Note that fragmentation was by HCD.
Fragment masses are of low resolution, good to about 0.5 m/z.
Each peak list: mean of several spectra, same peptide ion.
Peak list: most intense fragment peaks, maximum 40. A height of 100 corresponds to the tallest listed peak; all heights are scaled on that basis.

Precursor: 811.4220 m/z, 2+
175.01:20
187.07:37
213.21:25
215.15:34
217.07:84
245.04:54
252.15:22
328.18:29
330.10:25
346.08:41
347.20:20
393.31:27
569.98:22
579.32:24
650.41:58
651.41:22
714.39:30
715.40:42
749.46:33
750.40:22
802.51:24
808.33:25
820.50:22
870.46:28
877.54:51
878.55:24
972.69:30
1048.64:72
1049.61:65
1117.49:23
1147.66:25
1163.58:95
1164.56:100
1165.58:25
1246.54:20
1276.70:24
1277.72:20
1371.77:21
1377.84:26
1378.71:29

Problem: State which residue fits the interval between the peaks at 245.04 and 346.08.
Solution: gap=101.04; residue=threonine (T); residue mass=101.05

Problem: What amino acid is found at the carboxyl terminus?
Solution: Arginine, R.

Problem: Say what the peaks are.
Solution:
y1: 175.01
y3: 393.31
y5: 579.32
y6: 650.41
y7: 749.46
y8: 820.50
y9: 877.54
y11: 1048.64
y12: 1163.58
y13: 1276.70
y14: 1377.84
b2: 245.04
b3: 346.08
b3-H2O: 328.18
a2: 217.07
y6 iso1: 651.41
y9 iso1: 878.55
y13 iso1: 1277.72

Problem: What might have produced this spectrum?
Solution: MITIDGNGAVASVAFR
Conf.: 99%

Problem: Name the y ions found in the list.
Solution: y1, y3, y5, y6, y7, y8, y9, y11, y12, y13 and y14.

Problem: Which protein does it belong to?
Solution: Probable pyruvate-flavodoxin oxidoreductase (ydbK, P52647), residues 1 to 16.

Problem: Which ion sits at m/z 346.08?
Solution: m/z 346.08 is identified as b3, representing the first 3 residues (MIT), charge 1+.

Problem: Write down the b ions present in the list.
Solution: b2 and b3.